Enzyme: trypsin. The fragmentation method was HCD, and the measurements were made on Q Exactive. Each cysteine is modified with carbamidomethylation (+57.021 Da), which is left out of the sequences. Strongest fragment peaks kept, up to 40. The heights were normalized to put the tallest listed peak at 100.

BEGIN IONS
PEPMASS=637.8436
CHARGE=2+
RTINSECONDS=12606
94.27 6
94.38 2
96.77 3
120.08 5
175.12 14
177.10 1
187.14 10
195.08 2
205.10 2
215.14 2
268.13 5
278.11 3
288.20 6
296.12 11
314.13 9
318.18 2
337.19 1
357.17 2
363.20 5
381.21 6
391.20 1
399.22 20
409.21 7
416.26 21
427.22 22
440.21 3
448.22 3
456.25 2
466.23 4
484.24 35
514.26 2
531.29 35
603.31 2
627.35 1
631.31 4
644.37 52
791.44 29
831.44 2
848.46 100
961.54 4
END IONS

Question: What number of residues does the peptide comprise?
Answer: Peptide length = 11 residues.

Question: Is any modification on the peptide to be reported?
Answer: Yes, cyclisation to pyroglutamate on the N-terminus.

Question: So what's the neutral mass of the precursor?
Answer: Result 1273.673 Da; calc: (m/z − 1.00728) × 2.

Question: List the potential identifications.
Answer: (-17.03)-QTTLGFIDQLR
Estimated confidence: 99%

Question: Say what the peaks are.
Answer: 120.08 (F immonium) | 175.12 (y1) | 177.10 (int(GF-CO)) | 187.14 (int(TL-CO)) | 195.08 (b2-H2O) | 205.10 (int(GF)) | 215.14 (int(TL)) | 288.20 (y2) | 296.12 (b3-H2O) | 314.13 (b3) | 318.18 (int(LGF)) | 357.17 (int(IDQ)) | 399.22 (a4) | 409.21 (b4-H2O) | 416.26 (y3) | 427.22 (b4) | 456.25 (a5) | 466.23 (b5-H2O) | 484.24 (b5) | 514.26 (y4-NH3) | 531.29 (y4) | 603.31 (a6) | 627.35 (y5-NH3) | 631.31 (b6) | 644.37 (y5) | 791.44 (y6) | 831.44 (y7-NH3) | 848.46 (y7) | 961.54 (y8)

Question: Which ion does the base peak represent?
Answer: mz=848.46; ion=y7; description=the last 7 residues (GFIDQLR), charge 1+

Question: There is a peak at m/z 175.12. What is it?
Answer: m/z 175.12 is due to y1, that is, the last residue (R), charge 1+.

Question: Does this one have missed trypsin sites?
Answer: None present.

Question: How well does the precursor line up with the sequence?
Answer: We calculate m/z 637.8406, so the error is +4.7 ppm.